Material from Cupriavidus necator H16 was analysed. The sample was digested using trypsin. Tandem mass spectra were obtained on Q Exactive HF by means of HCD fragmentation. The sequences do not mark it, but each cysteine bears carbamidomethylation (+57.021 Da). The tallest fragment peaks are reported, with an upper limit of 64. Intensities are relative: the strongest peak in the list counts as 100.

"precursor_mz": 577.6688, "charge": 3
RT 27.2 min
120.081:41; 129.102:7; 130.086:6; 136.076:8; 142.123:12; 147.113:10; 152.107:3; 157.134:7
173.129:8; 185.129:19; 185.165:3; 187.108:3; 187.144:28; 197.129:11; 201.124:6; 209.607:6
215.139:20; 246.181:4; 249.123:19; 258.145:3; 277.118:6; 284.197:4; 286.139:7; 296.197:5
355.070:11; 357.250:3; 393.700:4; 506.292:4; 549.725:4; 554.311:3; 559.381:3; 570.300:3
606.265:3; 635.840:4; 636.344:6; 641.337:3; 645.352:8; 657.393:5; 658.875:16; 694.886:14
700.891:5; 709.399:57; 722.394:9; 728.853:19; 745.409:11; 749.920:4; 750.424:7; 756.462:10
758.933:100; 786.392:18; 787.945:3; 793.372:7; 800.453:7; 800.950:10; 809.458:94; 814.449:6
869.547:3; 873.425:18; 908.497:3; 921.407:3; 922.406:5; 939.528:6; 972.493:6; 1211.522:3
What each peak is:
147.113: y1
658.875: y12 2+
709.399: y13 2+
758.933: y14 2+
506.292: y14 3+
809.458: y15 2+
215.139: b2
129.102: y1-H2O
130.086: y1-NH3
700.891: y13-NH3 2+
750.424: y14-NH3 2+
800.453: y15-H2O 2+
800.950: y15-NH3 2+
197.129: b2-H2O
296.197: b3-H2O
187.144: a2
173.129: internal-TV-CO
201.124: internal-TV
258.145: internal-VTG
120.081: F immonium
First choice: ITVTGSTLRPRPASFK
Match confidence: 90%
Intensity explained: 59%
Cleavages seen: 5 of 15
Measured neutral mass: 1729.985 Da
Residues the ladder does not order: G5-F15